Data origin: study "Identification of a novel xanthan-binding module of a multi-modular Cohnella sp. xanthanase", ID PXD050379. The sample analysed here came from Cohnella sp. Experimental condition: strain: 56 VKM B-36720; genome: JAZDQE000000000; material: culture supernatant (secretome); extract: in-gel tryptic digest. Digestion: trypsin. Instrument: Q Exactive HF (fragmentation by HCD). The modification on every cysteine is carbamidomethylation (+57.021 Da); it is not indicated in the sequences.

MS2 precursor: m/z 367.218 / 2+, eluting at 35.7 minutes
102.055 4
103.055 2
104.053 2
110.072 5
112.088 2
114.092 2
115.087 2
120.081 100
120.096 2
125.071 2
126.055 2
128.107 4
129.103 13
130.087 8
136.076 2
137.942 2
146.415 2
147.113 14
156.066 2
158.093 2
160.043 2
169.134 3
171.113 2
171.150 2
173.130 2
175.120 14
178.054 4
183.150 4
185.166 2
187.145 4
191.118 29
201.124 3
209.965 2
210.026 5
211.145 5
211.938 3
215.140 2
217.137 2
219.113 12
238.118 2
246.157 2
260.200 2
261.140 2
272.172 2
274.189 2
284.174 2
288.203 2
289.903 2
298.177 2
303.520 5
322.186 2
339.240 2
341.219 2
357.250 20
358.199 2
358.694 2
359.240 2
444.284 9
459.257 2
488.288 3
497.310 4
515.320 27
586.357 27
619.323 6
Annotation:
y1: 147.113
y2: 260.200
y3: 357.250
y4: 444.284
y5: 515.320
y6: 586.357
b2: 219.113
y1-H2O: 129.103
y1-NH3: 130.087
y3-H2O: 339.240
y5-H2O: 497.310
a2: 191.118
internal-PL-CO: 183.150
internal-PL: 211.145
internal-SPL: 298.177
Imm-F: 120.081
Leading candidate: FAASPLK
Certainty: 0.99
PTMs: none; Molecular formula: C35H56N8O9; Share of listed intensity explained: 67%; Measured neutral mass: 732.421 Da